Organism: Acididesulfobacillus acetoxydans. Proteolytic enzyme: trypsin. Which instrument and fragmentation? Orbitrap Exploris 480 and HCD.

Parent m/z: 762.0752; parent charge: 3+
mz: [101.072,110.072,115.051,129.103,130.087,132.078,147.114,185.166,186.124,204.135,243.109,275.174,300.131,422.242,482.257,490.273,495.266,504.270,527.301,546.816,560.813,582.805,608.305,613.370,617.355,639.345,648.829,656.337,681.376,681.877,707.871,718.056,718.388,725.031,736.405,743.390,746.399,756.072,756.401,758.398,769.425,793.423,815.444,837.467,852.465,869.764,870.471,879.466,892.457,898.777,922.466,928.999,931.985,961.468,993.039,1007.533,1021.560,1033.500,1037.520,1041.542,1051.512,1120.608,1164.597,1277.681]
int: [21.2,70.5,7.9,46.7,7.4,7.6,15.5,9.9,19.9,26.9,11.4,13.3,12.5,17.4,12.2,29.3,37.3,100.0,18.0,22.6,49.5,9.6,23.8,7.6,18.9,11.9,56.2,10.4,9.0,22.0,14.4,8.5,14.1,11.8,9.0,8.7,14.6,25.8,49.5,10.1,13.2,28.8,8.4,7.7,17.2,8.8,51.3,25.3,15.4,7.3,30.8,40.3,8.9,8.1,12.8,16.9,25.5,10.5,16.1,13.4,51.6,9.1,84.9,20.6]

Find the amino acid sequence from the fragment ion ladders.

Precursor m/z 762.0752 at 3+ works out to 2283.204 Da neutral mass.

Stepping through the y ions from the C-terminus, beginning from water plus a proton (19.018):
y1 147.114: +128.096 = K
y2 204.135: +57.021 = G
y3 275.174: +71.039 = A
y4 422.242: +147.068 = F
y? 608.305: +186.063 = possibly W, or A + D, or E + G (order not shown)
y? 736.405: +128.100 = K
y? 793.423: +57.018 = G
y? 922.466: +129.043 = E
y? 1051.512: +129.046 = E
y? 1164.597: +113.085 = L/I
y? 1277.681: +113.084 = L/I
The gap from the last y ion to the whole peptide (MH+) is 1006.53, which corresponds to a gap, not read here

For the b series, read from the N-terminus and start from a proton (1.007):
b? 115.051: +114.044 = a gap consistent with N, or G + G
b? 243.109: +128.058 = Q
b? 300.131: +57.022 = G
b? 527.301: +227.170 = possibly K + V (order not shown)
b? 656.337: +129.036 = E
b? 769.425: +113.088 = L/I
b? 870.471: +101.046 = T
b? 1007.533: +137.062 = H
b? 1120.608: +113.075 = L/I

Putting the steps together: (114.044 Da)QG(227.170 Da)ELTHLLEEGK(186.063 Da)FAGK. This is not a full sequence. Read L as L or I.

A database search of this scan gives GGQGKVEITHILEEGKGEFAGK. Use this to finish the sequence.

114.044: GG, 114.043 by calculation
227.170: KV, 227.163 by calculation
186.063: GE, 186.064 by calculation
Calculated mass 2283.186 Da; observed 2283.204 Da.

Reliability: 0.99
Fragment matches: Q immonium = 101.072, H immonium = 110.072, b2 = 115.051, y1-H2O = 129.103, y1-NH3 = 130.087, y1 = 147.114, y2-H2O = 186.124, y2 = 204.135, b3 = 243.109, y3 = 275.174, b4 = 300.131, y4 = 422.242, b10-H2O²⁺ = 495.266, b10²⁺ = 504.270, b6 = 527.301, b11²⁺ = 560.813, y11²⁺ = 582.805, y6 = 608.305, b12²⁺ = 617.355, y12²⁺ = 639.345, b7 = 656.337, y19³⁺ = 681.376, b13²⁺ = 681.877, y13²⁺ = 707.871, y7-H2O = 718.388, y7 = 736.405, b14²⁺ = 746.399, parent-H2O³⁺ = 756.072, parent-NH3³⁺ = 756.401, y14²⁺ = 758.398, b8 = 769.425, y8 = 793.423, b9-H2O = 852.465, b9 = 870.471, y16²⁺ = 879.466, y9 = 922.466, y17²⁺ = 928.999, b18²⁺ = 931.985, y18²⁺ = 993.039, b10 = 1007.533, y19²⁺ = 1021.560, y10-H2O = 1033.500, y10 = 1051.512, b11 = 1120.608, y11 = 1164.597, y12 = 1277.681